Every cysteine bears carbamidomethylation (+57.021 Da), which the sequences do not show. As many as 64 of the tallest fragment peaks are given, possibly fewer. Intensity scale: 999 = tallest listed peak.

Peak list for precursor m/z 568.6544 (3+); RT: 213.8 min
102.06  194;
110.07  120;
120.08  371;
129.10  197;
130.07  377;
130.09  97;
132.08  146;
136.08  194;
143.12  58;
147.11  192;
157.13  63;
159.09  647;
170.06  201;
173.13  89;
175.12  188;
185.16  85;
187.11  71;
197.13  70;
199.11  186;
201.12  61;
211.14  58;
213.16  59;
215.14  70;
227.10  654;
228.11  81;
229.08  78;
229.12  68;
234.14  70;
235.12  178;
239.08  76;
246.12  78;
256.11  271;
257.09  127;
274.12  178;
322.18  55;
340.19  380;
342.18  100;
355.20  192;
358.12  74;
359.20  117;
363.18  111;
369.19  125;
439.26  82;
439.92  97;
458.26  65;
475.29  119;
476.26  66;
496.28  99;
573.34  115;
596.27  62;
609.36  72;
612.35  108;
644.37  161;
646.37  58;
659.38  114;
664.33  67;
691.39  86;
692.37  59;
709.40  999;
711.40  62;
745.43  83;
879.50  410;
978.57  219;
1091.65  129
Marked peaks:
- y(1), 147.11
- y(2), 234.14
- y(4), 475.29
- y(5), 612.35
- y(6), 709.40
- y(6)(2+), 355.20
- y(8), 879.50
- y(9), 978.57
- y(10), 1091.65
- y(12)(2+), 659.38
- y(12)(3+), 439.92
- b(2), 274.12
- y(1)-H2O, 129.10
- y(1)-NH3, 130.09
- y(4)-NH3, 458.26
- y(6)-H2O, 691.39
- y(6)-NH3, 692.37
- b(2)-H2O, 256.11
- b(3)-H2O, 369.19
- a(2), 246.12
- a(3), 359.20
- int SL-CO, 173.13
- int IV-CO, 185.16
- int PE-CO, 199.11
- int SL, 201.12
- int LP, 211.14
- int IV, 213.16
- int PE, 227.10
- int PH, 235.12
- int LPE, 340.19
- int PHQ, 363.18
- int PEIV, 439.26
- int IPHQ, 476.26
- int PEIVG, 496.28
- int PEIVGI, 609.36
- imm(E), 102.06
- imm(H), 110.07
- imm(W), 159.09
Putative IDs:
#1 WSLPEIVGIPHQLSK	99%
PTMs: none | Monoisotopic mass: 1702.9406 Da | Error: +0.4 ppm | Share of listed intensity explained: 70% | From protein: Leucine-rich repeat-containing protein 37B (LRRC37B, Q96QE4) | Position in protein: 200-214 | Observed mass: 1702.941 Da | Residues whose order the peaks leave open: W1-S2, P4-E5, G8-I9, Q12-L13

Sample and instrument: The sample is from Homo sapiens. Sample conditions: material: ejaculated spermatozoa. Proteins were subjected to digestion with trypsin. Peptides were fragmented with HCD.